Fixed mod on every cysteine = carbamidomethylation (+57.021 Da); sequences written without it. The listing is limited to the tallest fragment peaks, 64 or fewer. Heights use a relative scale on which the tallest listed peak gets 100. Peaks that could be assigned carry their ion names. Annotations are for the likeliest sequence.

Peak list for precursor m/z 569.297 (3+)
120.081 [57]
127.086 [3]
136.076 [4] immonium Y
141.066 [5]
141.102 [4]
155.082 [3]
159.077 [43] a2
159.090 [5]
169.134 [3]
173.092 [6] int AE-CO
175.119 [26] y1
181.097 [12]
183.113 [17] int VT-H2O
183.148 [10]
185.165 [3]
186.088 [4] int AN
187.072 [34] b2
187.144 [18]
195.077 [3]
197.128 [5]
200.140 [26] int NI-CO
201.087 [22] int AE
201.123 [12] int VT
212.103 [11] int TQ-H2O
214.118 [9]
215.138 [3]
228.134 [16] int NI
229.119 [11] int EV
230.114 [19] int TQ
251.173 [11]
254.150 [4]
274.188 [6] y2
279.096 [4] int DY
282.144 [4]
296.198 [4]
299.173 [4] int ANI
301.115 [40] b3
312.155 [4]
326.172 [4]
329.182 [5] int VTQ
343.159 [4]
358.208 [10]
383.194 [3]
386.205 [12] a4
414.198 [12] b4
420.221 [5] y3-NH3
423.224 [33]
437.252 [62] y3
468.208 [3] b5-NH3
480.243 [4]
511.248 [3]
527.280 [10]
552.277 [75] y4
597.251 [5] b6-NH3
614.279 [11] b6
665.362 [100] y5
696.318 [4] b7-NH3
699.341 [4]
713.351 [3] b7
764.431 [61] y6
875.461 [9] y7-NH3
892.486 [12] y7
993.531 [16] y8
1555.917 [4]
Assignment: DANIAEVTQVIDYVR
How sure: 99%
PTMs: none; Monoisotopic mass: 1704.8683 Da; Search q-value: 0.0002; Source protein: DJ-1/PfpI domain-containing protein (BJF96_g4844, A0AA44WJH2); Position in protein: 122-136; Organism: Verticillium dahliae; Observed mass: 1704.869 Da; Residues the ladder does not order: D1-A2, A5-E6

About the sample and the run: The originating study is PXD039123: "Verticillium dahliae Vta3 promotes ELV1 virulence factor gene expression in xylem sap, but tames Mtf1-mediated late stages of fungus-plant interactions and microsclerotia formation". The material is from Verticillium dahliae JR2. The study examines how the transcription factor Vta3 of the tomato wilt fungus Verticillium dahliae controls virulence genes and the regulator Mtf1. For proteomics, GFP-Trap pull-downs from the wild type, a free-GFP strain and a Vta3-GFP strain tested whether Mtf1 co-purifies with Vta3. Conditions of this sample: strain: JR2; material: mycelium; medium: potato dextrose medium; time: 5 days growth; extract: GFP-Trap pull-down eluate. Digestion of the proteins employed trypsin. Instrument | Q Exactive HF. Charge deconvolution was applied to those fragments whose charge was readable.